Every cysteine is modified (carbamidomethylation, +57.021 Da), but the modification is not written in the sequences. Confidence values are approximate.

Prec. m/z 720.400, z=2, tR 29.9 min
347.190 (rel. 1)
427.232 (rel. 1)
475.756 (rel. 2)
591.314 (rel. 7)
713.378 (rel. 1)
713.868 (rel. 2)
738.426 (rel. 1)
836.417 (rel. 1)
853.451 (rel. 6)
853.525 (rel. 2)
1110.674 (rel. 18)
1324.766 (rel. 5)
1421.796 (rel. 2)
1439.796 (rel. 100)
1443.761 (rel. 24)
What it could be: {"DVDTRPLVAQGLR": "90%"}
Modified residues: none
Elemental formula: C61H106N20O20
Bonds covered: 3 of 12
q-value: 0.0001
Protein: Alpha/beta hydrolase family protein (CCNA_03841, A0A0H3CCM8)
Residues: 194-206
Organism: Caulobacter vibrioides
Precursor neutral mass: 1438.785 Da
Peak identities: 853.53 y8 | 1110.67 y10 +TR | 1324.77 y12 +VD | 475.76 b9-NH3²⁺ | 1439.80 precursor

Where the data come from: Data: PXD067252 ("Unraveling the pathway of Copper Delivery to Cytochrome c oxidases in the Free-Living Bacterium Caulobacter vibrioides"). The sample derives from Caulobacter vibrioides NA1000. Enzymatic digestion was performed using trypsin. The instrument used was timsTOF Pro.